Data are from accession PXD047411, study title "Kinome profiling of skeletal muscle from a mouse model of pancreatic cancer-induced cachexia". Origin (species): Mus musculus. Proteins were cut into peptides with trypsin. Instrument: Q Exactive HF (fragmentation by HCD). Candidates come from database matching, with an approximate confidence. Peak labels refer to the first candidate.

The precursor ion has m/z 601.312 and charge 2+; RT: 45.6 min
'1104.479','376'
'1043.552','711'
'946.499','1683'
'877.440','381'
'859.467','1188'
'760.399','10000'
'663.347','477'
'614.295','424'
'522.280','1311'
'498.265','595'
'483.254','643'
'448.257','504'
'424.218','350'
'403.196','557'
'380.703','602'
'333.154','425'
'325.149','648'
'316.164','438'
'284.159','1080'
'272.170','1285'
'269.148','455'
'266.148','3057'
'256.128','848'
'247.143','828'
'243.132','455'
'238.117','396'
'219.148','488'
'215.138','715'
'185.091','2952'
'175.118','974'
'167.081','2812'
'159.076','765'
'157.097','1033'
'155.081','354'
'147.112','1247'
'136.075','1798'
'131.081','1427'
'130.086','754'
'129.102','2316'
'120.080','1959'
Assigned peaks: 760.399: y(7) | 266.148: internal PSV-H2O | 185.091: internal PS | 167.081: internal PS-H2O | 129.102: y(1)-H2O | 946.499: y(9) | 131.081: a(2) | 522.280: y(10)^2+ | 147.112: y(1) | 859.467: y(8) | 284.159: internal PSV | 157.097: internal PS-CO | 256.128: b(3) | 159.076: b(2) | 130.086: y(1)-NH3 | 1043.552: y(10) | 325.149: b(4)-H2O | 483.254: internal PSQGL | 380.703: y(7)^2+ | 448.257: y(4) | 663.347: y(6) | 614.295: internal PSQGLM | 238.117: b(3)-H2O | 424.218: b(5)-H2O
Peptide: SAPSVPSQGLMK
Conf.: 0.99
Also possible: none in contention
Modifications: none
Backbone bonds with an ion: 7 of 11
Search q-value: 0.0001
Protein's organism: Mus musculus
Neutral mass: 1200.609 Da